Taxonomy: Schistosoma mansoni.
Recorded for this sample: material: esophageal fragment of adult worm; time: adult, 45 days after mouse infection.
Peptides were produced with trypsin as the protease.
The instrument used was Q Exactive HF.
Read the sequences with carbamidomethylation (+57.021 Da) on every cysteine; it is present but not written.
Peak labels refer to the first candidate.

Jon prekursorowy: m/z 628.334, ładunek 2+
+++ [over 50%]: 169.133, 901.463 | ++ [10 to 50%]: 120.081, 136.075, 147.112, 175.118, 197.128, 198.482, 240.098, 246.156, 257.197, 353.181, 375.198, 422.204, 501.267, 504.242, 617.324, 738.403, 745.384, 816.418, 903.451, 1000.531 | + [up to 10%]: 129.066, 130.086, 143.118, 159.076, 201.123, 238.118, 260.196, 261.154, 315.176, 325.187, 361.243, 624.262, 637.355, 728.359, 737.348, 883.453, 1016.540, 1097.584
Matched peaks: 147.112: y1 | 260.196: y2 | 361.243: y3 | 637.355: y5 | 738.403: y6 | 901.463: y7 | 1000.531: y8 | 1097.584: y9 | 159.076: b2 | 130.086: y1-NH3 | 883.453: y7-H2O | 238.118: b3-H2O | 737.348: int(PVYTFE) | 120.081: imm F | 136.075: imm Y
Peptide call: ASPVYTFETIK
Probability: 0.99
Other contenders: -
Formula: C59H90N12O18; Share of listed intensity explained: 39%; Bonds covered: 8 of 10; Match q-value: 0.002; Neutral mass: 1254.653 Da; Specificity: one end was not made by the enzyme